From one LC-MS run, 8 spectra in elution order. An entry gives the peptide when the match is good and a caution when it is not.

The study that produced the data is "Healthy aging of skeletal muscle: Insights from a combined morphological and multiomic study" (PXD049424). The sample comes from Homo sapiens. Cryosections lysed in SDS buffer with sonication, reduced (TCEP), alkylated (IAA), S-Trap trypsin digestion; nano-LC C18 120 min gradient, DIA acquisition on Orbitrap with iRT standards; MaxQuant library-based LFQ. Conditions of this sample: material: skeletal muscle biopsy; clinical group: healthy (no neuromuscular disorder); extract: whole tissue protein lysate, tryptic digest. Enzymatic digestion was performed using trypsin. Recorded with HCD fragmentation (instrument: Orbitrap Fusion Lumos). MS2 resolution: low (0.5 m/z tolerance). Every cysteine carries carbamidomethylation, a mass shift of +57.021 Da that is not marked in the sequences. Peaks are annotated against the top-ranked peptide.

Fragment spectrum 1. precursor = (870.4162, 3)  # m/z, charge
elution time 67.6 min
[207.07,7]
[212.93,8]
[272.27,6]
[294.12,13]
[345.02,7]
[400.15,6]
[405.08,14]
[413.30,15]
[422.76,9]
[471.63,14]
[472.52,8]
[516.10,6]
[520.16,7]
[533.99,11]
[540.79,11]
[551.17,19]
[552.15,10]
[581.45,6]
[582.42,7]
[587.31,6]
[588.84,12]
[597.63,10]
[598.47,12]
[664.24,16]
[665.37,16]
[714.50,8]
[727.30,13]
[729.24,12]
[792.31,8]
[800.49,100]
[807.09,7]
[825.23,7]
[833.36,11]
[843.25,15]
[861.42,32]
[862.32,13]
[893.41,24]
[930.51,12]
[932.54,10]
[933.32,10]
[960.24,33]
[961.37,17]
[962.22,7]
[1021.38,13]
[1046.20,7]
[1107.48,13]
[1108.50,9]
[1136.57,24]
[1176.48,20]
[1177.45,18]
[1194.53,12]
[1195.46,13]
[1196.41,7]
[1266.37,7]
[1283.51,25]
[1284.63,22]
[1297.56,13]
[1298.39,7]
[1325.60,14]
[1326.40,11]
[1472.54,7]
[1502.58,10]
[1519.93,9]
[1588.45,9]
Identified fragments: 272.27 b5++ | 294.12 y2 | 405.08 y3-H2O | 551.17 y4 | 582.42 b6-H2O | 588.84 b12-H2O++ | 597.63 b12++ | 664.24 y5 | 792.31 y6 | 825.23 y13++ | 833.36 a9 | 843.25 b9-H2O | 861.42 b9 | 862.32 b9 M+1 | 893.41 y7 | 960.24 b10 | 1021.38 y8 | 1107.48 b11 | 1108.50 b11 M+1 | 1136.57 y9 | 1176.48 y21++ or b12-H2O | 1194.53 b12 | 1283.51 y10 | 1284.63 y10 M+1 | 1325.60 b13 | 1472.54 b14
First choice: RTVEGGSSSVFSMFDQTQIQEFK as its M+1 isotope
Chance of being right: 0.90
Modifications: none | Chemical formula: C113H174N30O39S | Calculated mass: 2607.2275 Da | Bonds covered: 13 of 22

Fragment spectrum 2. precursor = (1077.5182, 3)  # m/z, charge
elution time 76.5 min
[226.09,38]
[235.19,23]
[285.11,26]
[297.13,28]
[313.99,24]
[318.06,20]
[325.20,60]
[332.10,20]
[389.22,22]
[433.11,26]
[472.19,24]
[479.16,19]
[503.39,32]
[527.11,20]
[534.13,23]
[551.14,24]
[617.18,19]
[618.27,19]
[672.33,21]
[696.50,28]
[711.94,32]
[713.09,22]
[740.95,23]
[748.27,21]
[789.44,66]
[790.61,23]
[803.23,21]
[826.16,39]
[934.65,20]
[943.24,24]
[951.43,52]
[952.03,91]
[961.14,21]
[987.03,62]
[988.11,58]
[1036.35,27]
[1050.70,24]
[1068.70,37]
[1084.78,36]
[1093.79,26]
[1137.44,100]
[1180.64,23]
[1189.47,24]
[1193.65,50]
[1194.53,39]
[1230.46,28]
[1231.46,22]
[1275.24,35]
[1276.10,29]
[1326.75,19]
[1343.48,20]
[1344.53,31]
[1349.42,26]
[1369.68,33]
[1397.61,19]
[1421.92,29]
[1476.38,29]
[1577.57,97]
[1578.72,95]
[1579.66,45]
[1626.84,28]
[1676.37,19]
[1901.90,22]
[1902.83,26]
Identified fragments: 318.06 b3 | 389.22 y3 | 433.11 b4 | 479.16 b8++ | 503.39 y4 | 534.13 b5 | 617.18 y5 | 672.33 y11++ | 740.95 y12++ | 789.44 y13++ | 803.23 y6 | 826.16 b7-H2O | 951.43 y16++ | 987.03 y17++ | 1036.35 y18++ | 1093.79 y19++ | 1137.44 y20++ | 1193.65 y21++ | 1230.46 y10 | 1231.46 y10 M+1 | 1275.24 y22++ | 1343.48 y11 | 1577.57 y13 | 1578.72 y13 M+1 | 1901.90 y16 | 1902.83 y16 M+1
First choice: AMDDTFYLSNVAPQVPHLNQNAWNNLEK as its M+1 isotope
Chance of being right: 0.90
Modifications: none | Chemical formula: C143H213N39O45S | Calculated mass: 3228.5298 Da | Bonds covered: 18 of 27

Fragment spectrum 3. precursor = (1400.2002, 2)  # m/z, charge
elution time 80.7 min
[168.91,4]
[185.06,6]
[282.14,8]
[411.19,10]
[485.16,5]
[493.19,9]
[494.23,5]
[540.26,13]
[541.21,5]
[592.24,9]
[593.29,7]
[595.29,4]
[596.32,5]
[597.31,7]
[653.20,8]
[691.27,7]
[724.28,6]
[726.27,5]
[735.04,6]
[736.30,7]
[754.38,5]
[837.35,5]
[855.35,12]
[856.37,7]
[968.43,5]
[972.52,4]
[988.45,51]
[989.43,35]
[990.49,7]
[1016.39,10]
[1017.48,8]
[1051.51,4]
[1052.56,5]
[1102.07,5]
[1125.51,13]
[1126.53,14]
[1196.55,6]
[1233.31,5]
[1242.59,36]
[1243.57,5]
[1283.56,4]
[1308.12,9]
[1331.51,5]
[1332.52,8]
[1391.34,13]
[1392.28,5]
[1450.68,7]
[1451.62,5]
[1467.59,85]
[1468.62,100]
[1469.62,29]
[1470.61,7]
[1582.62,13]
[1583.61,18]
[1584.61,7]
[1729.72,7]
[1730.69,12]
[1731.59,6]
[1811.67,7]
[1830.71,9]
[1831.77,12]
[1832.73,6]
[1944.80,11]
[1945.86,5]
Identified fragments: 185.06 b2 | 493.19 y5 | 592.24 y6 | 597.31 b6 | 691.27 y7 | 726.27 b7 | 837.35 b8-H2O | 855.35 b8 | 856.37 b8 M+1 | 968.43 b9 | 972.52 y19++ | 988.45 y10 | 989.43 y10 M+1 | 1051.51 b10-H2O | 1125.51 y11 | 1196.55 y12 | 1242.59 y24++ | 1283.56 y13 | 1308.12 y25++ | 1331.51 b12 | 1391.34 p-NH3++ | 1450.68 y15-NH3 | 1451.62 y15-NH3 M+1 | 1467.59 y15 | 1582.62 y16 | 1729.72 y17 | 1830.71 y18
First choice: ALMPALEELTFDPSSAHPSLVVSSSGR as its M+1 isotope
Chance of being right: 0.99
Modifications: none | Chemical formula: C122H196N32O41S | Calculated mass: 2797.3956 Da | Bonds covered: 16 of 26

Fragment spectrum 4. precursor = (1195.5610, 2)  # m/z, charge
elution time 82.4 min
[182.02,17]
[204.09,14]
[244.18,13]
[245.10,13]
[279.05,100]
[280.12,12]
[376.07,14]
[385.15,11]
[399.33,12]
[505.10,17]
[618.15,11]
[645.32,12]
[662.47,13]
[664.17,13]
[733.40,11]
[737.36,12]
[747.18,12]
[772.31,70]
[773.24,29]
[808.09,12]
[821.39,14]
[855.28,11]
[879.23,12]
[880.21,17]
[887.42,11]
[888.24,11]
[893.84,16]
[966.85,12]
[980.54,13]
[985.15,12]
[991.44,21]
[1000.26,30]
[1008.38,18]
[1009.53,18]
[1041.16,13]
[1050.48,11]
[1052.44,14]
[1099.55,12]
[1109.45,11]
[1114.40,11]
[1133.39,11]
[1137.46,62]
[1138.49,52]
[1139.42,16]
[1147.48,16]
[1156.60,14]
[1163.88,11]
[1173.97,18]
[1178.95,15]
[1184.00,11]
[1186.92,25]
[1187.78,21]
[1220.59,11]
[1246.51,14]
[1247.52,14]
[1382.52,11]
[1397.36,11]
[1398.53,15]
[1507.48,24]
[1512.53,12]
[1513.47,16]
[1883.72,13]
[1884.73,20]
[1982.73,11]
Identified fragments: 182.02 y1 | 279.05 y2 | 385.15 b3-H2O | 618.15 y5-H2O or b10++ | 645.32 b5 | 879.23 b7 | 980.54 a8 | 991.44 b8-NH3 | 1008.38 b8 | 1109.45 a9 | 1137.46 b9 | 1138.49 b9 M+1 | 1156.60 y9 | 1382.52 y11 | 1397.36 b11 | 1512.53 b12 | 1883.72 b15 | 1982.73 b16
First choice: RVFIESFEEPYDELEVEPY
Chance of being right: 0.99
Modifications: none | Chemical formula: C111H156N22O37 | Calculated mass: 2389.1002 Da | Bonds covered: 11 of 18 | Termini: one end was not made by the enzyme

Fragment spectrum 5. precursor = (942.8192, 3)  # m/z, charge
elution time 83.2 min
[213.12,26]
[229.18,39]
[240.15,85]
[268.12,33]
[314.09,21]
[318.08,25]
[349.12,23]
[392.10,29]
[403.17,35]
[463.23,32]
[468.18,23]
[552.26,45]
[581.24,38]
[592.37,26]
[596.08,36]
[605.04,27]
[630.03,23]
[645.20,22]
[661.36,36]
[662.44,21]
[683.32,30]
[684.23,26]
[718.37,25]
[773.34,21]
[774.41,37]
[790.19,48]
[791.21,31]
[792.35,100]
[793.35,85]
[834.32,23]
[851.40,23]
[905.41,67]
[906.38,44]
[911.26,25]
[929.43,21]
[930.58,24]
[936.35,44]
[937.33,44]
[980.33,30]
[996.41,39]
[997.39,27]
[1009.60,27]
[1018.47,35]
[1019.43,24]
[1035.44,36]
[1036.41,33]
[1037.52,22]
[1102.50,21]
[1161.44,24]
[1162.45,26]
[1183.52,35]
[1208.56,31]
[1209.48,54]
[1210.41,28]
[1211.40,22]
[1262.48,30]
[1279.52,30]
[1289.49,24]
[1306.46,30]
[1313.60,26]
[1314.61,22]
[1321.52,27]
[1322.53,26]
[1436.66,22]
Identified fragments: 349.12 y3 | 552.26 b5 | 581.24 y5 | 605.04 b11++ or y16-H2O+++ | 661.36 b12++ | 683.32 b6 | 718.37 b13++ | 774.41 b14++ | 792.35 y21+++ | 937.33 y8 | 996.41 b9 | 997.39 b9 M+1 | 1036.41 y9 | 1037.52 y9 M+1 | 1208.56 b11 | 1279.52 y11 | 1321.52 b12 | 1322.53 b12 M+1
First choice: TTIHVMPDTPDILLSRVN(deam)QITMSDK
Chance of being right: 0.65
Other possibilities: TTIHVMPDTPDILLSRVNQ(deam)ITMSDK 0.20

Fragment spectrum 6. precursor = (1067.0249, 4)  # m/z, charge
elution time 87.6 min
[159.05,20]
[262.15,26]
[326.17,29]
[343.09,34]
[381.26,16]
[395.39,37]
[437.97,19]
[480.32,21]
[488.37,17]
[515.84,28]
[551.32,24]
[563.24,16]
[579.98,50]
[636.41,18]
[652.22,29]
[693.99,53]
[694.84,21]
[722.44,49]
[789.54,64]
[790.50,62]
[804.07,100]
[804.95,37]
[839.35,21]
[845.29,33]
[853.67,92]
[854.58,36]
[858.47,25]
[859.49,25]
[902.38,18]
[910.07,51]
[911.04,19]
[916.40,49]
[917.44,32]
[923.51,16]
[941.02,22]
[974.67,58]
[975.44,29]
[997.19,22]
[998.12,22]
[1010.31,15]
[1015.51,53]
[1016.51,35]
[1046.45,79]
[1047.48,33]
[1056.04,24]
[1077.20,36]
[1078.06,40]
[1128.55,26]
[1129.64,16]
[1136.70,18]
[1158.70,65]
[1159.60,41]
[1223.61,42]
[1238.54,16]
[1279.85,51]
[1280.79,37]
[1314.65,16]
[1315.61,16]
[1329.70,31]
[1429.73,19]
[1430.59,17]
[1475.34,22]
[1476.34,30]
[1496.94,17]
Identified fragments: 159.05 immonium W | 262.15 y2 | 326.17 b2-NH3 | 343.09 b2 | 395.39 b6++ | 480.32 b8++ | 488.37 y4 | 515.84 b9++ | 551.32 b10++ | 579.98 b11++ | 636.41 b12++ | 652.22 b5 | 693.99 b13++ | 722.44 b14++ | 789.54 b6 | 804.07 b15++ | 845.29 y7 | 853.67 y21+++ or b16++ | 902.38 b7 | 910.07 b17++ | 916.40 y8 | 917.44 y8 M+1 | 923.51 y16++ | 941.02 y23+++ | 974.67 b18++ | 997.19 y17++ | 998.12 y25+++ | 1015.51 y9 | 1016.51 y9 M+1 | 1056.04 b19++ | 1077.20 y18++ | 1128.55 y10 | 1129.64 y10 M+1 | 1158.70 y19++ or b11 | 1279.85 y21++ | 1314.65 y11 | 1315.61 y11 M+1 | 1429.73 y12 | 1430.59 y12 M+1 | 1475.34 b26++ | 1496.94 y25++
First choice: WRPPDHIGAAGLDGYVLEYCFEGTEDWIVANKDLIDK as its M+2 isotope
Chance of being right: 0.98
Modifications: only the fixed ones | Chemical formula: C194H284N48O59S | Calculated mass: 4262.0419 Da | Bonds covered: 26 of 36

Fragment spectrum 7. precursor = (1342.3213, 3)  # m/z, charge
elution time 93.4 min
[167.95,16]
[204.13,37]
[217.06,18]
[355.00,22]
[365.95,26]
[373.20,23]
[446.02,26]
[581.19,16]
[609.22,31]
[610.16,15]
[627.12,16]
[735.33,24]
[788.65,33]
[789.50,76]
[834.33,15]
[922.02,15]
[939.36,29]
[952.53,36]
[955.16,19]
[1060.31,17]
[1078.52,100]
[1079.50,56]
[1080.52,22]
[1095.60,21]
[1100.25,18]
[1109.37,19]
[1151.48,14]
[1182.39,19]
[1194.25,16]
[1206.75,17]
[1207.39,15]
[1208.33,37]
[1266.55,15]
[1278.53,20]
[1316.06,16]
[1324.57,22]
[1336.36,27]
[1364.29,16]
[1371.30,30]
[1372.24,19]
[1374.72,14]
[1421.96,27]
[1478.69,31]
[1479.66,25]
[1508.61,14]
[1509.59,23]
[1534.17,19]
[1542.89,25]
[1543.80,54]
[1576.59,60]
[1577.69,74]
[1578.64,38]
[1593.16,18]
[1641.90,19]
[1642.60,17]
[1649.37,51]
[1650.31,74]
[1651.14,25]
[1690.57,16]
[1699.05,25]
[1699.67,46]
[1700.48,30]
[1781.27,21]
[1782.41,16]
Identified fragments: 217.06 b2 | 446.02 b4-H2O | 609.22 b5-H2O | 610.16 b5-H2O M+1 | 627.12 b5 | 735.33 y6 | 834.33 y7 | 939.36 b8 | 1078.52 y9 | 1079.50 y9 M+1 | 1206.75 y10 | 1207.39 y22++ | 1371.30 y26++ | 1478.69 y28++ | 1542.89 y29++ | 1576.59 y14 | 1577.69 y14 M+1 | 1649.37 y31++ | 1699.05 y32++
First choice: DTCSYVNVEDVSGAISHLSLGEIPAMAQPFVSSEERK as its M+2 isotope
Chance of being right: 0.70
Other possibilities: DTCSYVNVEDVSGAISHLSLGEIPAMAQ(deam)PFVSSEERK as its M+1 isotope 0.15
The extra dalton could be deamidation or an isotope peak.

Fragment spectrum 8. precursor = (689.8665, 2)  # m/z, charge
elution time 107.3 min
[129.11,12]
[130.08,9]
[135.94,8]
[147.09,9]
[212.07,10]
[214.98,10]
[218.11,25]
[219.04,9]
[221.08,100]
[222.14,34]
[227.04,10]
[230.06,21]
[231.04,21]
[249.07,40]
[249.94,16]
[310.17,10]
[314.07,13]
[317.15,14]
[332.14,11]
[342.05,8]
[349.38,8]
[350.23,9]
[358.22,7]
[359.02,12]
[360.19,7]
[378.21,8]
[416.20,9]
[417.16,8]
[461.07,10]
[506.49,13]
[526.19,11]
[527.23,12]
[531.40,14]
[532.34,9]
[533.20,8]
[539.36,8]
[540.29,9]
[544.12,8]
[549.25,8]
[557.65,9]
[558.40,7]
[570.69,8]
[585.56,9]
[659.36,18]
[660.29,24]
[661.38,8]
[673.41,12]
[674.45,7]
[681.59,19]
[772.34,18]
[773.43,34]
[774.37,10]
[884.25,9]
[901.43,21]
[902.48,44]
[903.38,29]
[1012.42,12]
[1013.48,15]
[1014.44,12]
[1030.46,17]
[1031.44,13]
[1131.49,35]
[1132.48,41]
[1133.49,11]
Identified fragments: 129.11 y1-H2O | 147.09 y1 | 218.11 y2 | 221.08 a2 | 231.04 b2-H2O | 249.07 b2 | 317.15 y3 | 332.14 b3-H2O | 350.23 b3 | 416.20 y4 | 461.07 b4-NH3 | 531.40 y5 | 659.36 y6 | 772.34 y7 | 901.43 y8
First choice: TFTQELQDVVAK
Chance of being right: 0.99
Modifications: none | Chemical formula: C61H99N15O21 | Calculated mass: 1377.7140 Da | Bonds covered: 10 of 11 | Termini: one end was not made by the enzyme